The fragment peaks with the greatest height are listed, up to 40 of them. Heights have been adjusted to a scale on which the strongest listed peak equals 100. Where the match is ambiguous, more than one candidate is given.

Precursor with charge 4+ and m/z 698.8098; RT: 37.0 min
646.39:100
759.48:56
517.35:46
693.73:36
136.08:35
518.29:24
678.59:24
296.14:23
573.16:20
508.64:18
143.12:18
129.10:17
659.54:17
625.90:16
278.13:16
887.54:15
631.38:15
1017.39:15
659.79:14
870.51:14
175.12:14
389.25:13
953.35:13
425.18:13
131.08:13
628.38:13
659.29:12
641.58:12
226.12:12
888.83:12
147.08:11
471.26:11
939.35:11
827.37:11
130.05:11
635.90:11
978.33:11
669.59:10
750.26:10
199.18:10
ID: SAHEC(cam)YDDEIQLYNEQIETLRK with a calcium ion in place of two protons (+37.947 Da); the site is not settled (90%)
Species: Homo sapiens
Peak annotations:
646.39:100 = y5+
759.48:56 = y6+
517.35:46 = y4+
693.73:36 = b11++
136.08:35 = immonium Y
518.29:24 = unknown
678.59:24 = unknown
296.14:23 = b3+
573.16:20 = b9++
508.64:18 = b8++
143.12:18 = unknown
129.10:17 = y1-H2O+
659.54:17 = y20++++ 13C
625.90:16 = unknown
278.13:16 = b3-H2O+
887.54:15 = y7+
631.38:15 = unknown
1017.39:15 = b16++
659.79:14 = y20++++ 13C2
870.51:14 = y7-NH3+
175.12:14 = unknown
389.25:13 = unknown
953.35:13 = b15++
425.18:13 = b4+
131.08:13 = a2+
628.38:13 = y5-H2O+
659.29:12 = y20++++
641.58:12 = unknown
226.12:12 = unknown
888.83:12 = b14++
147.08:11 = unknown
471.26:11 = unknown
939.35:11 = unknown
827.37:11 = unknown
130.05:11 = unknown
635.90:11 = unknown
978.33:11 = unknown
669.59:10 = unknown
750.26:10 = b12++
199.18:10 = unknown

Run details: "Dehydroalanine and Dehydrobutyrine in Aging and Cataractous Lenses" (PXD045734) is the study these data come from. This one is from Homo sapiens. Experimental condition: material: lens fiber cells; extract: urea-soluble fraction. Protein digestion was performed with trypsin. Acquired on Q Exactive with HCD.